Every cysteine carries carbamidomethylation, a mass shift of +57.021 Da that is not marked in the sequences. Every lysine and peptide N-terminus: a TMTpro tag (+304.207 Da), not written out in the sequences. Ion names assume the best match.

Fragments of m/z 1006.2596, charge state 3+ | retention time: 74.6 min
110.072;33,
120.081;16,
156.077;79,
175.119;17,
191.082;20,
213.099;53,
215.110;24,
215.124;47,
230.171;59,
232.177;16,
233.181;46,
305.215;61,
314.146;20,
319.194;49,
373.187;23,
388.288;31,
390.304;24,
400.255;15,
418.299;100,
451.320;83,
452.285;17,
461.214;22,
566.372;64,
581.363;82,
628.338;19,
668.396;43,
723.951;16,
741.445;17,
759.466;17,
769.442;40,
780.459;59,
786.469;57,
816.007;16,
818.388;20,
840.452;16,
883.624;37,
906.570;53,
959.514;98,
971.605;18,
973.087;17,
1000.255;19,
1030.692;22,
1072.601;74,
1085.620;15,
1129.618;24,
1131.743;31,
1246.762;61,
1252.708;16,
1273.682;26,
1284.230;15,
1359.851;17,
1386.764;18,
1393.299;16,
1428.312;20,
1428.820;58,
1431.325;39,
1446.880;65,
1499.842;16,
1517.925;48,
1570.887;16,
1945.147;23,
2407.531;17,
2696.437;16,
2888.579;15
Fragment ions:
120.08,imm F
305.22,tag ion
390.30,a1
418.30,b1
451.32,y1
566.37,y4 2+
581.36,b2
668.40,b3
723.95,y7 2+
741.45,a4
759.47,y8 2+
769.44,b4
816.01,y9 2+
883.62,y2
959.51,b5
973.09,y13 2+
1000.26,prec-H2O 3+
1030.69,y3
1072.60,b6
1129.62,b7
1131.74,y4
1246.76,y5
1273.68,b9
1359.85,y6
1386.76,b10
1446.88,y7
1499.84,b11
1517.93,y8
1570.89,b12
1945.15,y13
Putative IDs: {"LYSTW[+3.9949]IGGSILASLDTFKK": "fairly high"}
Modifications: oxidation to kynurenine on W5
Calculated mass: 3015.7466 Da
Matched intensity: 53%
Backbone bonds with an ion: 17 of 18
Measured neutral mass: 3015.757 Da
Residues whose order the peaks leave open: G8-S9

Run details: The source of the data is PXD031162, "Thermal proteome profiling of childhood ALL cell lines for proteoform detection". Sample: Homo sapiens. Conditions of this sample: material: cells; health: childhood B cell precursor acute lymphoblastic leukemia; extract: soluble protein after heat treatment; fraction: 55. The proteins underwent trypsin digestion. Instrument: Q Exactive HF (fragmentation by HCD).